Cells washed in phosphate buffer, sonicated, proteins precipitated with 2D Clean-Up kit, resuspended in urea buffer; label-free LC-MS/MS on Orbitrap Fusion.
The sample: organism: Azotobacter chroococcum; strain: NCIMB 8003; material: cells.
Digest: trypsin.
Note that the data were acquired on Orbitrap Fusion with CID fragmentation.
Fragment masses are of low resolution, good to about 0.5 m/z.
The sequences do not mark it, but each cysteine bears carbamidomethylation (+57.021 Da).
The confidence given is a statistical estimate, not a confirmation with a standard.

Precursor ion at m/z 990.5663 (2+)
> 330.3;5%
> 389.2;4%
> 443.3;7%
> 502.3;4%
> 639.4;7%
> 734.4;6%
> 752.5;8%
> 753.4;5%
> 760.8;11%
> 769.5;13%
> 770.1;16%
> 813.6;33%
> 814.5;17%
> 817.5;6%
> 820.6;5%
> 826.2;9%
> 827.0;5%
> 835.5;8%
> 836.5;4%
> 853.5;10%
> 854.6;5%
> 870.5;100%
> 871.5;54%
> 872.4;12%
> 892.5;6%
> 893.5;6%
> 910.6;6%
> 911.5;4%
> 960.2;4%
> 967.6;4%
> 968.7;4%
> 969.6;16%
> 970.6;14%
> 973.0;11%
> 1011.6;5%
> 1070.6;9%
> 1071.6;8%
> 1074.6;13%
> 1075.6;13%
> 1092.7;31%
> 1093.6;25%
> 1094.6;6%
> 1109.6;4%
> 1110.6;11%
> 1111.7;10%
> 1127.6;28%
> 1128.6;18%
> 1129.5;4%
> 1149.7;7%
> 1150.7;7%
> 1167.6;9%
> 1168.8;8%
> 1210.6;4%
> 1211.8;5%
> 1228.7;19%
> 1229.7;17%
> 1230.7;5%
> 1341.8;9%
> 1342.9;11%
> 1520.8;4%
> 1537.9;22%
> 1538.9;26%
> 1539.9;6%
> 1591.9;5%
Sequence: TVELPVLTGTVGPDVIDVR (prob. 99%)
Monoisotopic mass: 1979.0939 Da | Backbone bonds with an ion: 11 of 18
Labelled peaks:
870.5  y8
871.5  y8 M+1
813.6  y7
1092.7  b11-H2O
1127.6  y11
1538.9  y15 M+1
1093.6  b11-H2O M+1
1537.9  y15
1228.7  y12
1128.6  y11 M+1
814.5  y7 M+1
1229.7  y12 M+1
969.6  y9
769.5  y15(2+)
1110.6  b11 or y11-NH3
853.5  b8
1341.8  y13
1070.6  y10
1167.6  b12
826.2  y16(2+)
835.5  b8-H2O
1168.8  b12 M+1
752.5  b7
1149.7  b12-H2O
639.4  b6
443.3  b4
893.5  b9-NH3
734.4  b7-H2O
910.6  b9
892.5  b9-H2O
1011.6  b10
330.3  b3
854.6  b8 M+1
1591.9  b16
753.4  b7 M+1
1211.8  y12-NH3
1520.8  y15-NH3
389.2  y3
502.3  y4
1109.6  y11-H2O
911.5  b9 M+1
1210.6  y12-H2O